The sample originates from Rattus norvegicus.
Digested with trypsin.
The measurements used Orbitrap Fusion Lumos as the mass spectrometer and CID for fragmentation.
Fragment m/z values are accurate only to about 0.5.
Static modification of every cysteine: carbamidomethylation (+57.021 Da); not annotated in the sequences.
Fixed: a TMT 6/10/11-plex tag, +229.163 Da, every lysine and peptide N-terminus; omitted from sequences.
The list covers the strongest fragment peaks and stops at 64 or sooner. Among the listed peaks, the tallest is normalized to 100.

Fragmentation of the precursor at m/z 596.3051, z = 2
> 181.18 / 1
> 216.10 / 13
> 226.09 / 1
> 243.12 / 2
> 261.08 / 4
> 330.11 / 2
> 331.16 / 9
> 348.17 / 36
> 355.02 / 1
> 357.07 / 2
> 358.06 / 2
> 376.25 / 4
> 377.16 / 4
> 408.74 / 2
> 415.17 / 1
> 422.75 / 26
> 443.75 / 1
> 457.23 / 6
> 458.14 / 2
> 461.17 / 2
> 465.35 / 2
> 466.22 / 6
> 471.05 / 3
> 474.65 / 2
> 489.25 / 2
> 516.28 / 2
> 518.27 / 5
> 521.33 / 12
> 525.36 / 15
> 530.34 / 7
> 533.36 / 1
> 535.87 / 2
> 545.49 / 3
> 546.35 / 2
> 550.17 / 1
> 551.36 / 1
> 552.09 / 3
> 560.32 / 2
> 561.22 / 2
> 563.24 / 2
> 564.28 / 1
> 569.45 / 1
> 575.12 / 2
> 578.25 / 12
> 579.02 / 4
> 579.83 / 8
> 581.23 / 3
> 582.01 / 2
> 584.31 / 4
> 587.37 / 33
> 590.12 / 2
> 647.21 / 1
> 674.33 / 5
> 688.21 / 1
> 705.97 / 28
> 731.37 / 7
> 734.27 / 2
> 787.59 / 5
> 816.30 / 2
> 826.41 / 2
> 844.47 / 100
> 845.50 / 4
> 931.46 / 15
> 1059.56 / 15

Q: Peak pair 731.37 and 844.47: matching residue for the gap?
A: The residue matching the gap of 113.10 is leucine or isoleucine (L/I), residue mass 113.08.

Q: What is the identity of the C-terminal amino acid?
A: Asparagine, symbol N.

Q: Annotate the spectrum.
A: 261.08: y(2); 330.11: y(3)-H2O; 331.16: y(3)-NH3; 348.17: y(3); 518.27: y(5); 587.37: parent-H2O++; 674.33: b(4); 731.37: b(5); 844.47: b(6); 845.50: b(6) 13C; 931.46: b(7); 1059.56: b(8)

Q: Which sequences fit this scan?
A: IDSEGISQN
Estimated confidence: high
Alternative assignments: none